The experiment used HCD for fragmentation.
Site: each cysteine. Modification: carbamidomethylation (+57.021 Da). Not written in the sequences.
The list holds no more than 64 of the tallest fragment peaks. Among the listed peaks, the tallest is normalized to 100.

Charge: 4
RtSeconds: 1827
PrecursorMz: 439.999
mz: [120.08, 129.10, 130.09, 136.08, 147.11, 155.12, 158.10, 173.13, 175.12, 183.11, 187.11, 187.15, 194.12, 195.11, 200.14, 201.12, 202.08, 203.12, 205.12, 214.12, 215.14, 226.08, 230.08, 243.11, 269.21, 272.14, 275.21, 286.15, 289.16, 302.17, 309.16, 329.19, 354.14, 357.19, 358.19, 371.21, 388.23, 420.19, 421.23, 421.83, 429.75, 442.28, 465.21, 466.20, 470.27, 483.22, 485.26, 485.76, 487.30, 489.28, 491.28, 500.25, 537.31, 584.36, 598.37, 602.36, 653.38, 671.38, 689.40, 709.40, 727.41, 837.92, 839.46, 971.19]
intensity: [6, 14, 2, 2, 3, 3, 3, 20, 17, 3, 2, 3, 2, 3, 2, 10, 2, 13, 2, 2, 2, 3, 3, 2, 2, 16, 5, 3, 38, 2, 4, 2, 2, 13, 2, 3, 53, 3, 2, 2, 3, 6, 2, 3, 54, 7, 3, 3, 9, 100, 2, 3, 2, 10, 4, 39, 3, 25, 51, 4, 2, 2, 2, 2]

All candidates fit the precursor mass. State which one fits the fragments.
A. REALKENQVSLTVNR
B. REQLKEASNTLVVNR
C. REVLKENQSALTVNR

Answer A: REALKENQVSLTVNR. Number of matched b and y ions: 14 for A, 6 for B and 7 for C.

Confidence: 99%
Peak labels: 173.13 int. SL-CO; 175.12 y(1); 183.11 int. SL-H2O; 187.11 int. VS; 187.15 int. LT-CO; 201.12 int. SL; 214.12 int. VN; 215.14 int. LT; 243.11 int. NQ; 272.14 y(2)-NH3; 286.15 b(2); 289.16 y(2); 302.17 int. SLT; 329.19 a(3); 357.19 b(3); 371.21 y(3)-NH3; 388.23 y(3); 421.23 b(7) 2+; 442.28 a(4); 470.27 b(4); 485.26 b(8) 2+; 489.28 y(4); 491.28 y(13) 3+; 500.25 int. KENQ; 584.36 y(5)-H2O; 598.37 b(5); 602.36 y(5); 671.38 y(6)-H2O; 689.40 y(6); 709.40 b(6)-H2O; 727.41 b(6)